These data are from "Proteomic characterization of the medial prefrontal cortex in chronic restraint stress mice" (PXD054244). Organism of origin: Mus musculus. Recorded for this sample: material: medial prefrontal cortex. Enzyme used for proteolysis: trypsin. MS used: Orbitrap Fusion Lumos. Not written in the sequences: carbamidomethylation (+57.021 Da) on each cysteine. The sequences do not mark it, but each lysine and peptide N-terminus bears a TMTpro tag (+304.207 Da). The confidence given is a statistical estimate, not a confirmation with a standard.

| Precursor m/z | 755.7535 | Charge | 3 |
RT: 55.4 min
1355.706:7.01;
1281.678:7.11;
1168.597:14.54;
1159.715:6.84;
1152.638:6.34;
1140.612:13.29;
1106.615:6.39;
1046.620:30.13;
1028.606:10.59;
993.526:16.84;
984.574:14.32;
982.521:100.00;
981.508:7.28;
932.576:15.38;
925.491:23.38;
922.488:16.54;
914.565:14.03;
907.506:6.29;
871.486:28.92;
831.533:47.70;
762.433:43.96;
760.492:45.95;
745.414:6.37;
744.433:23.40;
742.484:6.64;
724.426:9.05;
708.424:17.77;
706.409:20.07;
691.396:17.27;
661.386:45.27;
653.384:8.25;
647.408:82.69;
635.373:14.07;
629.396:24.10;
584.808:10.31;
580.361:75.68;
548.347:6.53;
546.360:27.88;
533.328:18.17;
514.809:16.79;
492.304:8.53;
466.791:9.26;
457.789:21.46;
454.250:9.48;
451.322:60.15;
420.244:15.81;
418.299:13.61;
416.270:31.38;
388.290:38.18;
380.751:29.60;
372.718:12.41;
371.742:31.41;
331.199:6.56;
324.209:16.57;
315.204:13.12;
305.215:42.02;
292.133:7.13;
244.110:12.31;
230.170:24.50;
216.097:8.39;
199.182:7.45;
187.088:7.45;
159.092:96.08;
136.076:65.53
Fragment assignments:
m/z 451.322: y1 +K
m/z 580.361: y2 +E
m/z 708.424: y3 +Q
m/z 871.486: y4 +Y
m/z 984.574: y5 +L
m/z 420.244: b1 +D
m/z 533.328: b2 +L
m/z 661.386: b3 +Q
m/z 762.433: b4 +T
m/z 925.491: b5 +Y
m/z 982.521: b6 +G
m/z 1168.597: b7 +W
m/z 1281.678: b8 +L
m/z 691.396: y3-NH3
m/z 744.433: b4-H2O
m/z 745.414: b4-NH3
m/z 1140.612: a7
m/z 244.110: GW internal
m/z 136.076: imm(Y)
m/z 159.092: imm(W)
m/z 305.215: intact tag
Candidate: DLQTYGWLLYQEK
How sure: 0.99
Close rivals: none
Formula: C94[13C]14H163N19[15N]4O29
Calculated mass: 2264.2338 Da
Error: +2.1 ppm
Matched intensity: 49%
Protein's organism: Mus musculus
Order not fixed by the main ion series: none